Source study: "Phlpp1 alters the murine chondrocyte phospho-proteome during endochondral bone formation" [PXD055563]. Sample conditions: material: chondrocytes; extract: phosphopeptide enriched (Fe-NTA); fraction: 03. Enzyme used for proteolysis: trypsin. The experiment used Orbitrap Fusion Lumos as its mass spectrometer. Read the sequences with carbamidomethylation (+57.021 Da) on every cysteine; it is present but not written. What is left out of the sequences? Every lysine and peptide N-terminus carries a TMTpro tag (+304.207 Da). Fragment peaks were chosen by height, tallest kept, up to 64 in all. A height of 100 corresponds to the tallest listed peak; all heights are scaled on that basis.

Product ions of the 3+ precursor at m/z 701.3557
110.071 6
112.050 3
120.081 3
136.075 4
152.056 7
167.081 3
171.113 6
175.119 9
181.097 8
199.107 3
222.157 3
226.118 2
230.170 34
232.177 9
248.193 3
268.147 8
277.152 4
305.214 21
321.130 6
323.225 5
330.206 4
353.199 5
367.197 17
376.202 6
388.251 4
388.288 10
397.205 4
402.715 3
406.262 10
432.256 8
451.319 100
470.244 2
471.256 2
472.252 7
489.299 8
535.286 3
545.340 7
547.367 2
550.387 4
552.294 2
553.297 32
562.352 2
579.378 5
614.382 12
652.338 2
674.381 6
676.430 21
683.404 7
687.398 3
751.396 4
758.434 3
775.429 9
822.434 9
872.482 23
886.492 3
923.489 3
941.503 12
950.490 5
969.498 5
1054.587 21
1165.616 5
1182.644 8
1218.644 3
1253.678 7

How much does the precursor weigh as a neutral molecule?
Applying (m/z − 1.00728) × 3 yields 2101.045 Da.

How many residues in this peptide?
Residues: 16.

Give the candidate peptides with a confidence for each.
TM(+15.99)PTAQLS(+79.97)PTEISAVR
Posterior probability: 99%

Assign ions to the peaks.
| m/z | ion |
|---|---|
| 175.119 | y1 |
| 305.214 | whole tag |
| 406.262 | b1 |
| 432.256 | y4 |
| 471.256 | y9-H3PO4++ |
| 489.299 | b2-CH4SO |
| 535.286 | b2-H2O |
| 545.340 | y5 |
| 553.297 | b2 |
| 674.381 | y6 |
| 687.398 | b4-CH4SO |
| 751.396 | b4 |
| 758.434 | b5-CH4SO |
| 775.429 | y7 |
| 822.434 | b5 |
| 872.482 | y8 |
| 886.492 | b6-CH4SO |
| 941.503 | y9-H3PO4 |
| 950.490 | b6 |
| 1054.587 | y10-H3PO4 |
| 1182.644 | y11-H3PO4 |
| 1253.678 | y12-H3PO4 |